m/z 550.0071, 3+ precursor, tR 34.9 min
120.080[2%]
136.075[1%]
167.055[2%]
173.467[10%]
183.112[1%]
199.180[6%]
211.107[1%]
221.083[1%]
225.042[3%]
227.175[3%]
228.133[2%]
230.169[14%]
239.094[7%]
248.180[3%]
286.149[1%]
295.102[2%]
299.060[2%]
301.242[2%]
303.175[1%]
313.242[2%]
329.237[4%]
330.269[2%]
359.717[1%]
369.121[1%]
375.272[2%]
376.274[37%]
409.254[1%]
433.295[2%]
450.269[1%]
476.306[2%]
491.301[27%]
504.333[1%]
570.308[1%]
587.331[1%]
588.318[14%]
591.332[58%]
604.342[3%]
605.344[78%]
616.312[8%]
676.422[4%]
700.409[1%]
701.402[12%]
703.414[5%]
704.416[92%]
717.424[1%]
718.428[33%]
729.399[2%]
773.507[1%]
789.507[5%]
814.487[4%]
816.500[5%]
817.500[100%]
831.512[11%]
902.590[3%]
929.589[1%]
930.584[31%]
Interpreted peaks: y(1) 376.274, y(2) 491.301, y(3) 605.344, y(3) 2+ 303.175, y(4) 718.428, y(4) 2+ 359.717, y(5) 831.512, b(1) 329.237, b(2) 476.306, b(3) 591.332, b(4) 704.416, b(5) 817.500, b(6) 930.584, y(3)-H2O 587.331, y(3)-NH3 588.318, y(4)-NH3 701.402, y(5)-NH3 814.487, a(1) 301.242, a(4) 676.422, a(5) 789.507, a(6) 902.590, internal IL-CO 199.180, internal IL 227.175, internal LN 228.133, imm(F) 120.080, whole tag 230.169
Peptide call: (tmt)-VFDILLLNDK(tmt), probability 0.99
Share of listed intensity explained: 88%
Organism: Chaetomium thermophilum
Neutral mass: 1646.999 Da
Order not fixed by the main ion series: none

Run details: Species: Thermochaetoides thermophila. Sample conditions: strain: CGMCC 3.17990; material: mycelium; medium: CCM medium; time: 3 days growth; temperature: 30, 50 and 55 °C mixed in one TMT set; fraction: 14. Enzyme used for proteolysis: trypsin. Fragment spectra were generated by HCD and measured on Q Exactive Plus.